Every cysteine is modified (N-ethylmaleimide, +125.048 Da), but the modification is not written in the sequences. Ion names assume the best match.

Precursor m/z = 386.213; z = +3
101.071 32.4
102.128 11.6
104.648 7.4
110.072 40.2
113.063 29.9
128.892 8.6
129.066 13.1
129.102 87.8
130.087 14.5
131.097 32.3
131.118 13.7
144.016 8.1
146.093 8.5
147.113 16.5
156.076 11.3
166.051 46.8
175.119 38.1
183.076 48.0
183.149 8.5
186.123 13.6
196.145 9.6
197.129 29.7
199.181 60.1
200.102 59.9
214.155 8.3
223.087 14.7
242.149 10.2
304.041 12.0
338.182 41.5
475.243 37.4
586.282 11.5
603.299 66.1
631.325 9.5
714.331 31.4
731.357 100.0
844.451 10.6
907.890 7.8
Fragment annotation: y(1) +R = 175.119 | y(2) +Y = 338.182 | y(3) +H = 475.243 | y(4) +Q = 603.299 | y(5) +Q = 731.357 | y(6) +I = 844.451 | b(2) +AQ = 200.102 | y(4)-NH3 = 586.282 | y(5)-NH3 = 714.331 | b(2)-NH3 = 183.076 | int QI-CO = 214.155 | int QI = 242.149 | imm Q = 101.071 | imm H = 110.072
Top candidate: AQIIQQHYR, high
Modified residues: none; Theoretical neutral mass: 1155.6149 Da; Share of listed intensity explained: 53%; Neutral mass: 1155.617 Da; Order taken from the database: A1-Q2

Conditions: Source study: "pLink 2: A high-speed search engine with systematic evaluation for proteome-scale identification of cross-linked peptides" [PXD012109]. Sample: Escherichia coli. Sample details: material: periplasmic proteins; medium: M9 medium; mixed: unlabeled and 15N-labeled cells; fraction: 7. The protease used was trypsin. The fragmentation method was HCD, and the measurements were made on Q Exactive.